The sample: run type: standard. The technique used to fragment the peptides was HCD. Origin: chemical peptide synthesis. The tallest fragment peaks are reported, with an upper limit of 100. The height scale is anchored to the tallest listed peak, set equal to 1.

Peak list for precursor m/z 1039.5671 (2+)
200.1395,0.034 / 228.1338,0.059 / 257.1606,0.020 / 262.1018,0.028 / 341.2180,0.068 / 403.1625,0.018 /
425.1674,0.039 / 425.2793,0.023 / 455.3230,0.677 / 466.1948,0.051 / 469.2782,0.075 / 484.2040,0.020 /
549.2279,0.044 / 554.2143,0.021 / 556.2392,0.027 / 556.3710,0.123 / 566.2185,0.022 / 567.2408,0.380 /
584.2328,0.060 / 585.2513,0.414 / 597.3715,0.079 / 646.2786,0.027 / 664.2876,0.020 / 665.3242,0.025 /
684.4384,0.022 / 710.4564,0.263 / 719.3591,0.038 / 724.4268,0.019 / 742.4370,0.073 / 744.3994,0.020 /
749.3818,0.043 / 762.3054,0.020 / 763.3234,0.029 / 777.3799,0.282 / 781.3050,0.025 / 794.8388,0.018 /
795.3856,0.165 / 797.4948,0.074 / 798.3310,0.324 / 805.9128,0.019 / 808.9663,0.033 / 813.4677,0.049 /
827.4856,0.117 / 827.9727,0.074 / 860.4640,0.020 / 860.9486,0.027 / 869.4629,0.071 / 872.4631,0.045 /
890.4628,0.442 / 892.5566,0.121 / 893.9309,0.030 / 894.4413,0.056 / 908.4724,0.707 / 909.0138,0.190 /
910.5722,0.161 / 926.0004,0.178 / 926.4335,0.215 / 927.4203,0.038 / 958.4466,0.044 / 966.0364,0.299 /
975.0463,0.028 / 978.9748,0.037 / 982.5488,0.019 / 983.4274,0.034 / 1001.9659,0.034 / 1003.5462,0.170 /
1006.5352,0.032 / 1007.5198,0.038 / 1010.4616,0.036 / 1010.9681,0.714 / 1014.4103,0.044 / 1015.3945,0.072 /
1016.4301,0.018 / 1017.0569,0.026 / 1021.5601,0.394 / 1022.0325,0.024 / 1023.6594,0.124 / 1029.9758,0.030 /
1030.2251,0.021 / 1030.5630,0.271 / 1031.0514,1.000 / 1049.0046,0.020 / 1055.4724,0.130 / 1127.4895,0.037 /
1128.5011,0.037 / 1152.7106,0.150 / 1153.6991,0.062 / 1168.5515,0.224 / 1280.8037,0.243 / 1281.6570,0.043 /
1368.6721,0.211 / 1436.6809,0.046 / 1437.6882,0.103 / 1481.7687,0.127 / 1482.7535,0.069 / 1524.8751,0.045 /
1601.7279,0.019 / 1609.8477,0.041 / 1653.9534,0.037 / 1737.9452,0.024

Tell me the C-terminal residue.
Glutamate, symbol E.

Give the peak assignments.
y2 +NE: 262.1018
y3 +Y: 425.1674
y4 +E: 554.2143
y6 +PF: 798.3310
y7 +K: 926.4335
y8 +E: 1055.4724
y9 +L: 1168.5515
y10 +I: 1281.6570
y11 +S: 1368.6721
y12 +I: 1481.7687
y13 +K: 1609.8477
y14^2 +Q: 869.4629
y15^2 +L: 926.0004
y16^2 +I: 982.5488
b2 +NI: 228.1338
b3 +L: 341.2180
b4 +Q: 469.2782
b5 +K: 597.3715
b6 +I: 710.4564
b7 +S: 797.4948
b8 +I: 910.5722
b9 +L: 1023.6594
b10 +E: 1152.7106
b11 +K: 1280.8037
b14 +PFE: 1653.9534
b14^2: 827.4856
b15^2 +Y: 909.0138
b16^2 +N: 966.0364
y6-17: 781.3050
y14-18^2: 860.4640
y14-17^2: 860.9486
b8-18: 892.5566
a2: 200.1395
precursor-18^2: 1030.5630
precursor-17^2: 1031.0514
int(QK): 257.1606

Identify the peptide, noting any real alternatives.
  NILQKISILEKPFEYNE - 0.99

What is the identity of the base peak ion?
The annotation at m/z 1031.0514 is precursor-17^2, which stands for the whole peptide after loss of ammonia.

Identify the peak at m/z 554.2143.
The annotation at m/z 554.2143 is y4, which stands for the last 4 residues (EYNE), charge 1+.

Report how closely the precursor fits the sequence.
The calculated value is m/z 1039.5621, and the resulting error is +4.9 ppm.